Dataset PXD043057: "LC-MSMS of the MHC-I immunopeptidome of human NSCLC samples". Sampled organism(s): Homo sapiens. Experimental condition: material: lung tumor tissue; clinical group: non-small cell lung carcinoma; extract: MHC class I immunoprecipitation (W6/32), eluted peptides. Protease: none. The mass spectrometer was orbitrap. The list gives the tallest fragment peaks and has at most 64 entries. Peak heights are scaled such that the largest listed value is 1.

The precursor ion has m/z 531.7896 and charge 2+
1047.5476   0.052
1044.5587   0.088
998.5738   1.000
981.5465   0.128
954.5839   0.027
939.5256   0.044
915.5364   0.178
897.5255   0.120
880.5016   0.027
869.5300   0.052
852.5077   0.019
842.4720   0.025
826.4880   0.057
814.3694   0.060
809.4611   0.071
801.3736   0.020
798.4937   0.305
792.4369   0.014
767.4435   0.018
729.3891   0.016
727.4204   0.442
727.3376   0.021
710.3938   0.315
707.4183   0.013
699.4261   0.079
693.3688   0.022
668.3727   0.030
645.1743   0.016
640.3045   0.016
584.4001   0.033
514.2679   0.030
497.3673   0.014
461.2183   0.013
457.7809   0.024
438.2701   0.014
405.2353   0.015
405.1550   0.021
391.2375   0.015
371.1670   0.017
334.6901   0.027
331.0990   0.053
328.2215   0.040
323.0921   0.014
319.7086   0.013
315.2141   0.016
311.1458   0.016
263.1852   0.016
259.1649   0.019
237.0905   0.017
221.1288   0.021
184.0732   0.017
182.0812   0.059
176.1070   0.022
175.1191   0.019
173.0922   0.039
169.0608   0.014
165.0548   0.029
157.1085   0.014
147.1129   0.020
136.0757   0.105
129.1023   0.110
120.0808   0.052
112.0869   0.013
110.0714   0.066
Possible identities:
1. RLVRSDVAM(ox) (0.98)
Chemical formula: C43H79N15O14S
Calculated mass: 1061.5652 Da
Precursor mass error: -0.5 ppm
Matched intensity: 37%
Cleavages seen: 4 of 8
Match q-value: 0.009
From protein: Lon protease homolog 2, peroxisomal (LONP2, Q86WA8)
Observed mass: 1061.565 Da
Peak labels: 112.0869 imm. R-NH3, 173.0922 y2-CH4SO, 237.0905 y2, 263.1852 b4^2, 405.2353 b7-NH3^2, 699.4261 a6, 710.3938 b6-NH3, 727.4204 b6, 729.3891 y7-CH4SO, 798.4937 a7, 809.4611 b7-NH3, 826.4880 b7, 842.4720 y8-CH4SO, 869.5300 a8, 880.5016 b8-NH3, 897.5255 b8